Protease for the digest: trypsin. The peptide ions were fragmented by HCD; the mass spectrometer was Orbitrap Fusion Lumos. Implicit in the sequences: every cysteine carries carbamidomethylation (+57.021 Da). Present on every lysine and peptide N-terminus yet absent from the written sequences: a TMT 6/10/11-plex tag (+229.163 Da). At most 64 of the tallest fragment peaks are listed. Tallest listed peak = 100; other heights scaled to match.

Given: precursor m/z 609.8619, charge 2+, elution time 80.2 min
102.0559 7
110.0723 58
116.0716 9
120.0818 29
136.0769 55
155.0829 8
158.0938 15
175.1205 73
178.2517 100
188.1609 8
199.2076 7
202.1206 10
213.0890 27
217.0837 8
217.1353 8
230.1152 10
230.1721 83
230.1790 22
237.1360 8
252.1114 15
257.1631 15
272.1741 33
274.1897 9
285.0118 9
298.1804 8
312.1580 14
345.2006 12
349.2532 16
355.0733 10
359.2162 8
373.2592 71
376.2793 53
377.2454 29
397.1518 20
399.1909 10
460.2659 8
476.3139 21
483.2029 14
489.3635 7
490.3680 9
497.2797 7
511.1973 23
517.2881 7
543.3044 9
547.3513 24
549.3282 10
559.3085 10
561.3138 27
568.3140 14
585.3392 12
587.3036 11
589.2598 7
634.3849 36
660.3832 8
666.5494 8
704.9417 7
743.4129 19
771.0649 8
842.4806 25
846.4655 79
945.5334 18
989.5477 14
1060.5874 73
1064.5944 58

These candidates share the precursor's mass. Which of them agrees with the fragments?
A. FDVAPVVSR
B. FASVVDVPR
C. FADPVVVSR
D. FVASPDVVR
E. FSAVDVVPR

The answer is D. Count of matched b and y ions: 3 for A, 6 for B, 3 for C, 12 for D and 6 for E.

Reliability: 99%
Fragment assignments: y1 +R = 175.1205, y2 +V = 274.1897, y3 +V = 373.2592, y5 +PD = 585.3392, y7 +AS = 743.4129, y8 +V = 842.4806, b1 +F = 377.2454, b2 +V = 476.3139, b3 +A = 547.3513, b4 +S = 634.3849, b6 +PD = 846.4655, b7 +V = 945.5334, y1-NH3 = 158.0938, y2-NH3 = 257.1631, y5-NH3 = 568.3140, internal-PDV = 312.1580, internal-SPDV = 399.1909, immonium F = 120.0818, cleaved tag = 230.1721